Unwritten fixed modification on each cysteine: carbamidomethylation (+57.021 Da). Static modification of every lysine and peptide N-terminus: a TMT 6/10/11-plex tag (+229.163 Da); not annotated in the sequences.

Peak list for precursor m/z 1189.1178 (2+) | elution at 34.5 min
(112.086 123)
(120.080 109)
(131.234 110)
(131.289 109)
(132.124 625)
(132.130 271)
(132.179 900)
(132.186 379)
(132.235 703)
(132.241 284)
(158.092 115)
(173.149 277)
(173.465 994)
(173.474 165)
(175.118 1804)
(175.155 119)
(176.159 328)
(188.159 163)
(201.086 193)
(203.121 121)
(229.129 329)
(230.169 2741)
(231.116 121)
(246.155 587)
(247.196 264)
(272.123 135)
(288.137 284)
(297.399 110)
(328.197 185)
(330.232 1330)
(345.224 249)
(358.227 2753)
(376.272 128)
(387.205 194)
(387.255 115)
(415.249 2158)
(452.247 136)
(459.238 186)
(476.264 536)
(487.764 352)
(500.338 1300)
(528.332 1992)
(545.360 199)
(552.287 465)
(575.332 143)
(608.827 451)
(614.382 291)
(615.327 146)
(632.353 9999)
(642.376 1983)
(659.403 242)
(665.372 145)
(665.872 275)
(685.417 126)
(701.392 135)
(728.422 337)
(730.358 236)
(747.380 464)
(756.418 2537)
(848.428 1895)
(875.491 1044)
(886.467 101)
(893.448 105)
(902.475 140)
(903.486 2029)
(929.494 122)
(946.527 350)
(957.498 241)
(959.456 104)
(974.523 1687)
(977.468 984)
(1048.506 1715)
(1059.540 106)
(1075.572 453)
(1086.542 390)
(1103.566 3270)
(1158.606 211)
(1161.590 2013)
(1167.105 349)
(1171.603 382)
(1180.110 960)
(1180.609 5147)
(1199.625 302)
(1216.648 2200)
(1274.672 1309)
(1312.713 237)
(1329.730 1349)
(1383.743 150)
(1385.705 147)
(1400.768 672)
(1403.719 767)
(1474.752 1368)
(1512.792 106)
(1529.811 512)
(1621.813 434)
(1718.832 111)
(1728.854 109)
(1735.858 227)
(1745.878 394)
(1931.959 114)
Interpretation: QGLNNFAEILAETDGVMVAR, probability 99%
Elemental formula: C100[13C]4H170N27[15N]O33S | Calculated monoisotopic mass: 2376.2310 Da | Precursor error: -4.2 ppm | Bond coverage: 19 of 19 | From protein: Pyruvate kinase (CTHT_0017880, G0S2N6) | Species: Chaetomium thermophilum | Precursor neutral mass: 2376.221 Da | Order taken from the database: none
Fragment annotation: 175.118 (y1), 246.155 (y2), 345.224 (y3), 476.264 (y4), 575.332 (y5), 632.353 (y6), 747.380 (y7), 848.428 (y8), 977.468 (y9), 1048.506 (y10), 1161.590 (y11), 1274.672 (y12), 1403.719 (y13), 1474.752 (y14), 1621.813 (y15), 1735.858 (y16), 358.227 (b1), 415.249 (b2), 528.332 (b3), 642.376 (b4), 756.418 (b5), 903.486 (b6), 974.523 (b7), 1103.566 (b8), 1216.648 (b9), 1329.730 (b10), 1400.768 (b11), 1529.811 (b12), 1745.878 (b14), 158.092 (y1-17), 229.129 (y2-17), 328.197 (y3-17), 459.238 (y4-17), 615.327 (y6-17), 730.358 (y7-17), 959.456 (y9-18), 1385.705 (y13-18), 1718.832 (y16-17), 886.467 (b6-17), 957.498 (b7-17), 1086.542 (b8-17), 1199.625 (b9-17), 1312.713 (b10-17), 1383.743 (b11-17), 1512.792 (b12-17), 1728.854 (b14-17), 330.232 (a1), 387.255 (a2), 500.338 (a3), 614.382 (a4), 728.422 (a5), 875.491 (a6), 946.527 (a7), 1075.572 (a8), 1180.110 (precursor-18^2), 1180.609 (precursor-17^2), 201.086 (internal AE), 203.121 (internal VM-28), 231.116 (internal VM), 272.123 (internal DGV), 288.137 (internal GVM), 387.205 (internal GVMV), 112.086 (immonium R-17), 120.080 (immonium F), 230.169 (whole tag)

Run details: In terms of species, the sample is from Thermochaetoides thermophila. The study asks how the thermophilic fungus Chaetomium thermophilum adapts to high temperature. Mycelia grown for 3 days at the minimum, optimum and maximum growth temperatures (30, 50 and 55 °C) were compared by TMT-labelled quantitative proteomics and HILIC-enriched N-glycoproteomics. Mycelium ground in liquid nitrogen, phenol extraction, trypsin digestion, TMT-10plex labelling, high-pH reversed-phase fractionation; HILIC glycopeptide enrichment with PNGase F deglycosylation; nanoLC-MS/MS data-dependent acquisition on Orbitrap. Recorded for this sample: strain: CGMCC 3.17990; material: mycelium; medium: CCM medium; time: 3 days growth; temperature: 30, 50 and 55 °C mixed in one TMT set; fraction: 3. Enzymatic digestion was performed using trypsin. Recorded with HCD fragmentation (instrument: Q Exactive Plus).